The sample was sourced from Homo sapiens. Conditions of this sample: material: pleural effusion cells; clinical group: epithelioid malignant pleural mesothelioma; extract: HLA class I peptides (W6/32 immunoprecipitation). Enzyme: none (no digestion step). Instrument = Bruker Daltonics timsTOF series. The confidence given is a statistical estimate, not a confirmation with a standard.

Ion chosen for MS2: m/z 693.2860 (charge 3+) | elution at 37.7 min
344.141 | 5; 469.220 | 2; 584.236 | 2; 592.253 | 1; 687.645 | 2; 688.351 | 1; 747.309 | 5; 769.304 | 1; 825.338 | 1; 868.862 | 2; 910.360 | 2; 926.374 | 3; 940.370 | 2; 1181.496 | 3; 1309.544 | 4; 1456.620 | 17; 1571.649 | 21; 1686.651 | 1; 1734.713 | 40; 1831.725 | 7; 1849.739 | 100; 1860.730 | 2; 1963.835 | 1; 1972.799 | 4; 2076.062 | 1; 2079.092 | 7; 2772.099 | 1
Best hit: DLDYDFQRDYYDRMY 99%
Modifications: none | Formula: C93H124N22O31S | Theoretical neutral mass: 2076.8524 Da | Error: -7.8 ppm | Intensity explained: 87% | Backbone bonds with an ion: 8 of 14 | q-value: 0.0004 | From protein: Heterogeneous nuclear ribonucleoproteins C1/C2 (HNRNPC, P07910) | Residues: 123-137
Peak assignments: 1849.74 [y13] | 1734.71 [y12] | 1571.65 [y11] | 1456.62 [y10] | 1831.73 [y13-H2O] | 747.31 [y5] | 344.14 [b3] | 1309.54 [y9] | 1181.50 [y8] | 469.22 [y3] | 940.37 [b14-NH3²⁺] | 769.30 [b6]